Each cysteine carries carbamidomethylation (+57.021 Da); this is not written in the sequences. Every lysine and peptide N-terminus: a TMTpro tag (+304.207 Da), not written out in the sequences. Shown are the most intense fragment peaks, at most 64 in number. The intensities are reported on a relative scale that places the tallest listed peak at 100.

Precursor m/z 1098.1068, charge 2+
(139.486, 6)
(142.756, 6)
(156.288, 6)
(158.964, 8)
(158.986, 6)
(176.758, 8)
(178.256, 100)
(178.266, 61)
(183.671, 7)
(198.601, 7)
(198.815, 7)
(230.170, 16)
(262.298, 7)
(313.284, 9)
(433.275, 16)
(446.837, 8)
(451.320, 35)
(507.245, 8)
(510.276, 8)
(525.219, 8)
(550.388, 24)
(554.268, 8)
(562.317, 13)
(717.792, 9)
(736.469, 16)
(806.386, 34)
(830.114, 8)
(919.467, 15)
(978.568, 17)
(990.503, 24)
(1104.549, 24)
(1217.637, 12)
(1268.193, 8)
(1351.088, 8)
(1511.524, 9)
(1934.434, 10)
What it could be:
1) QEEDLANINQWVK [firm]
Modified residues: only the fixed ones | Calculated monoisotopic mass: 2194.1879 Da | Share of listed intensity explained: 40% | Cleavages seen: 10 of 12 | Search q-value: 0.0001 | From protein: Alpha-2-antiplasmin (Serpinf2, Q61247) | Position in protein: 197-209 | Organism: Mus musculus | Measured neutral mass: 2194.199 Da | Order not shown by the fragments: E3-D4, N9-Q10
Marked peaks:
433.275 → b1
451.320 → y1
550.388 → y2
562.317 → b2
736.469 → y3
806.386 → b4
919.467 → b5
978.568 → y5
990.503 → b6
1104.549 → b7
1217.637 → b8

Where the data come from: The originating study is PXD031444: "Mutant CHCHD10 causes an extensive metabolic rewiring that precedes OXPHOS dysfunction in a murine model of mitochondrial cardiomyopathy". Sample: Mus musculus. Conditions of this sample: material: heart. Digested with trypsin. The instrument was Orbitrap Fusion Lumos, and the fragmentation method was HCD.